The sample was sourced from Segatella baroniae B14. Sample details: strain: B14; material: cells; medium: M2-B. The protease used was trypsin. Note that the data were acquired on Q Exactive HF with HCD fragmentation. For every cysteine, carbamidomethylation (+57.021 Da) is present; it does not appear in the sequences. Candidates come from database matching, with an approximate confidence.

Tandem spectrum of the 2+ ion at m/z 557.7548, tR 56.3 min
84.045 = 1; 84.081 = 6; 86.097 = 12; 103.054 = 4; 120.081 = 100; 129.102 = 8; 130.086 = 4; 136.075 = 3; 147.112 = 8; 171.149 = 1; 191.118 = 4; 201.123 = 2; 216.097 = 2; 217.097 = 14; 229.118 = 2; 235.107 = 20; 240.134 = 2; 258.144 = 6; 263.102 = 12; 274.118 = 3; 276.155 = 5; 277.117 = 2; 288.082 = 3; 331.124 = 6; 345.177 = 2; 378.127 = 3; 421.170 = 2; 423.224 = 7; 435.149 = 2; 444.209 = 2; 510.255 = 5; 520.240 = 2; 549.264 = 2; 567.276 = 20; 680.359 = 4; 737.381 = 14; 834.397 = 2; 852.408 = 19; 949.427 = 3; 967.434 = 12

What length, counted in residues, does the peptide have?
A total of 10 residues.

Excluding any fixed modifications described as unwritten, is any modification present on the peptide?
No, there is none to report.

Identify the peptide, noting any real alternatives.
  FDDGLGSFEK | firm, 99%

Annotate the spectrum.
84.05: imm. E-H2O, 84.08: imm. K-NH3, 86.10: imm. L/I, 120.08: imm. F, 129.10: y1-H2O, 130.09: y1-NH3, 147.11: y1, 235.11: a2, 258.14: y2-H2O, 263.10: b2, 276.16: y2, 277.12: FE internal, 288.08: DDG internal, 378.13: b3, 421.17: GSFE internal, 423.22: y3, 435.15: b4, 510.26: y4, 549.26: y5-H2O, 567.28: y5, 680.36: y6, 737.38: y7, 834.40: y8-H2O, 852.41: y8, 949.43: y9-H2O, 967.43: y9

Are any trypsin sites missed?
No, none.

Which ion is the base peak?
The peak at m/z 120.081 is assigned to imm. F, which represents the immonium ion of phenylalanine.